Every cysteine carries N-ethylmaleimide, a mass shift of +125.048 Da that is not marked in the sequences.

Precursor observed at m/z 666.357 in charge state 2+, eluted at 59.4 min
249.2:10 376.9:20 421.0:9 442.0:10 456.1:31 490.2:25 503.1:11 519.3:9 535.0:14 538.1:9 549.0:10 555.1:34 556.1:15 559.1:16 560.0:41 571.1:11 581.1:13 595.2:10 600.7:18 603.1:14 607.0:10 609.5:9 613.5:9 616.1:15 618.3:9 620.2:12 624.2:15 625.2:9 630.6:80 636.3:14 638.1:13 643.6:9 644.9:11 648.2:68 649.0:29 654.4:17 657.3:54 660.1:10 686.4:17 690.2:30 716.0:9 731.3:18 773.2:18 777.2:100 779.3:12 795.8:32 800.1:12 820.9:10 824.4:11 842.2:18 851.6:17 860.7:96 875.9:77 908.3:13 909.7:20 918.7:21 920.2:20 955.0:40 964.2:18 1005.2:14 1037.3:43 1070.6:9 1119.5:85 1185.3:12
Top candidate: IVNEVSSLIDDK
Confidence: very high
PTMs: none
Molecular formula: C57H98N14O22
Calculated mass: 1330.6980 Da
Backbone bonds with an ion: 10 of 11
Precursor neutral mass: 1330.699 Da
Order not shown by the fragments: I1-V2
Fragment annotation:
249.2 10 ?
376.9 20 y3+
421.0 9 ?
442.0 10 ?
456.1 31 b4+
490.2 25 y4+
503.1 11 y9++
519.3 9 ?
535.0 14 ?
538.1 9 b5-NH3+
549.0 10 ?
555.1 34 b5+
556.1 15 b5+ iso1
559.1 16 ?
560.0 41 y10++
571.1 11 ?
581.1 13 ?
595.2 10 ?
600.7 18 ?
603.1 14 y5+
607.0 10 ?
609.5 9 ?
613.5 9 ?
616.1 15 ?
618.3 9 ?
620.2 12 ?
624.2 15 b6-H2O+
625.2 9 ?
630.6 80 ?
636.3 14 ?
638.1 13 ?
643.6 9 ?
644.9 11 ?
648.2 68 ?
649.0 29 ?
654.4 17 ?
657.3 54 parent-H2O++
660.1 10 ?
686.4 17 ?
690.2 30 y6+
716.0 9 ?
731.3 18 ?
773.2 18 ?
777.2 100 y7+
779.3 12 ?
795.8 32 ?
800.1 12 ?
820.9 10 ?
824.4 11 b8-H2O+
842.2 18 b8+
851.6 17 ?
860.7 96 ?
875.9 77 ?
908.3 13 ?
909.7 20 ?
918.7 21 ?
920.2 20 ?
955.0 40 ?
964.2 18 ?
1005.2 14 y9+
1037.3 43 ?
1070.6 9 b10+
1119.5 85 y10+
1185.3 12 b11+

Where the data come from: Peptides were generated by digestion with trypsin. Spectra were acquired by CID fragmentation; the instrument was Orbitrap Fusion Lumos. MS2 resolution: low (0.5 m/z tolerance).